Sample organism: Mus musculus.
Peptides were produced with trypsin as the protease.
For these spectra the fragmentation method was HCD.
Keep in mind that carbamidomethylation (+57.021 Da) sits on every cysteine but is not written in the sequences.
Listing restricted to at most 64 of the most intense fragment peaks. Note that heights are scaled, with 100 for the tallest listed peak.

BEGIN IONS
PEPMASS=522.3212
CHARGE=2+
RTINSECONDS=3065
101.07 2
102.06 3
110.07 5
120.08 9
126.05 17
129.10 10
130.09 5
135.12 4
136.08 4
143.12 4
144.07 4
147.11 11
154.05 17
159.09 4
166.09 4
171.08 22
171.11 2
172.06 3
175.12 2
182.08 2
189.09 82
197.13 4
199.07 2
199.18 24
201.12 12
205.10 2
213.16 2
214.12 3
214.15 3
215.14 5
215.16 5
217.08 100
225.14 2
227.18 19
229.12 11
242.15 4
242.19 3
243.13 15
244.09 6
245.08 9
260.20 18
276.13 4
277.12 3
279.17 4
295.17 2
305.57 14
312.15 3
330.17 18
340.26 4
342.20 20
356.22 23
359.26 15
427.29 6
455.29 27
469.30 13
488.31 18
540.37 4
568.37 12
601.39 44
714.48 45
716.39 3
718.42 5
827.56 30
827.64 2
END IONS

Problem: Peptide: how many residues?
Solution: Peptide length = 9 residues.

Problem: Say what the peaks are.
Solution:
y1 +K 147.11
y2 +L 260.20
y3 +V 359.26
y4 +E 488.31
y5 +I 601.39
y6 +I 714.48
y7 +I 827.56
b2 +SE 217.08
b3 +I 330.17
y1-18 129.10
y1-17 130.09
y2-18 242.19
b2-18 199.07
b3-18 312.15
a2 189.09
int(II-28) 199.18
int(EV-28) 201.12
int(VL) 213.16
int(EI-28) 215.14
int(II) 227.18
int(EV) 229.12
int(EI) 243.13
int(III) 340.26
int(IEV) 342.20
int(EII) 356.22
int(IIEV) 455.29
int(EIII) 469.30
imm(E) 102.06

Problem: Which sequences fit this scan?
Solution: SEIIIEVLK (very high, 99%)

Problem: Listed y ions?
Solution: y1, y2, y3, y4, y5, y6 and y7.